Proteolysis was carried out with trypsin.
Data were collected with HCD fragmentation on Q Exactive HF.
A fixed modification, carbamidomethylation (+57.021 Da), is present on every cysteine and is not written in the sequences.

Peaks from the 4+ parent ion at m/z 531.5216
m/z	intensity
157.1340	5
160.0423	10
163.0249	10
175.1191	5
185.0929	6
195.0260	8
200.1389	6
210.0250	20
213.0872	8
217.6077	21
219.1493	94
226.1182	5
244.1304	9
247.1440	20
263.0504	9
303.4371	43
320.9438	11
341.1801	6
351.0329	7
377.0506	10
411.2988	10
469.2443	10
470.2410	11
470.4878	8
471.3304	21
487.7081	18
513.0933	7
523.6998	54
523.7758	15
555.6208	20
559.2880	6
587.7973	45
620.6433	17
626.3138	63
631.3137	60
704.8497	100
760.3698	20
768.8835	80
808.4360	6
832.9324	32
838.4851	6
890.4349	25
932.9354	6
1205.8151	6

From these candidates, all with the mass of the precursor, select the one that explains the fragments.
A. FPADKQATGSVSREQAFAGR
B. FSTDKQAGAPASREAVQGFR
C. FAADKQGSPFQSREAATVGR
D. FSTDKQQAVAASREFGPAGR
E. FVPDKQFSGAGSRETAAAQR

Answer: E
Ion matches (b and y): 4 for A, 1 for B, 3 for C, 3 for D and 13 for E.

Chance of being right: 99%
Fragment ions: y1 = 175.1191, y10++ = 523.7758, y11++ = 559.2880, y12++ = 587.7973, y13++ = 631.3137, y14++ = 704.8497, y14+++ = 470.2410, y15++ = 768.8835, y16++ = 832.9324, y16+++ = 555.6208, y17++ = 890.4349, y18+++ = 626.3138, b2 = 247.1440, y15-NH3++ = 760.3698, a2 = 219.1493, internal PD-CO = 185.0929, internal PD = 213.0872, internal DK = 244.1304, internal PDK = 341.1801, internal PDKQ = 469.2443